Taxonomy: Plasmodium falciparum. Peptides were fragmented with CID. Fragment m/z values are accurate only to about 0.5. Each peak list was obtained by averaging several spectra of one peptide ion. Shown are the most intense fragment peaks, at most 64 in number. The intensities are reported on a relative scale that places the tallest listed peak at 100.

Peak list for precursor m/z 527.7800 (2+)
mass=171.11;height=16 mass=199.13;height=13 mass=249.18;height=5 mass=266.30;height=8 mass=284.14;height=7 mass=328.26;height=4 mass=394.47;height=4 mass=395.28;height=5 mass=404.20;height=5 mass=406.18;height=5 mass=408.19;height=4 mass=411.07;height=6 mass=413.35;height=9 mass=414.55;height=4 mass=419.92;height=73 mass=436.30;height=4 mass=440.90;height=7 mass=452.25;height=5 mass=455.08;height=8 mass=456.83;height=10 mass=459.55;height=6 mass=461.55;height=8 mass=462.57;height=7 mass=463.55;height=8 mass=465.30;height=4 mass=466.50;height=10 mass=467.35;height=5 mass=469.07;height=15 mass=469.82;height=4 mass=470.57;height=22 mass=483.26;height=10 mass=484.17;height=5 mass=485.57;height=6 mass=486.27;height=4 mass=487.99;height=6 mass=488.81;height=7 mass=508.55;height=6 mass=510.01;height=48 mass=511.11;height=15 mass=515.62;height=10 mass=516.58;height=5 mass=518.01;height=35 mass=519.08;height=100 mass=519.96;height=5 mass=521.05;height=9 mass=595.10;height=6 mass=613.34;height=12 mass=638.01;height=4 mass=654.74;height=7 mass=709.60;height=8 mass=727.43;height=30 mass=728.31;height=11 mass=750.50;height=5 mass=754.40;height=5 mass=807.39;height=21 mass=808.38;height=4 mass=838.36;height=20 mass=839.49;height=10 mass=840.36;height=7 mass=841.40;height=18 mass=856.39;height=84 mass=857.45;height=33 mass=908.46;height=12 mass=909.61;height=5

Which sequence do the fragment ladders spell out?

Precursor m/z = 527.7800, charge = 2+, neutral mass = 1053.545 Da.

In the y series, reading runs from the C-terminus and begins at water plus a proton (19.018):
y2 284.14: +265.12 = a gap consistent with H + K/Q
y3 413.35: +129.21 = E
y5 613.34: +199.99 = a gap consistent with A + E, or C + P, or L/I + S, or T + V
y6 727.43: +114.09 = N
y7 856.39: +128.96 = E
From the last y ion to the whole peptide (MH+): 198.16 = a gap consistent with P + T, or V + V

b series, N-terminal end first, starting from the mass of a proton (1.007):
b2 199.13: +198.12 = a gap consistent with P + T, or V + V
b3 328.26: +129.13 = E
b 908.46: +580.20 = a stretch that the mass alone does not identify
Last b ion to MH+ minus water: 128.08 = K/Q

b 908.46 plus y 284.14 differs from the neutral mass plus two protons by 137.04 = H

So far the sequence reads <198.12>EN<199.99>EH(K/Q), with masses in place of the unread parts.

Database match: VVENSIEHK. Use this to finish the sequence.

- VV: calculated 198.137, observed 198.12
- SI: calculated 200.116, observed 199.99
Total: 1053.545 Da calculated, 1053.545 Da from the precursor.

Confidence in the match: 99%
Fragment matches:
y2+ 284.14
y3+ 413.35
y5+ 613.34
y6+ 727.43
y7+ 856.39
b2+ 199.13
b3+ 328.26
b8+ 908.46
y3-H2O+ 395.28
y7-H2O+ 838.36
y7-H2O++ 419.92
b7-NH3+ 754.40
a2+ 171.11
prec-H2O++ 519.08
y6+ iso1 728.31
y7-H2O+ iso1 839.49
y7+ iso1 857.45
b8+ iso1 909.61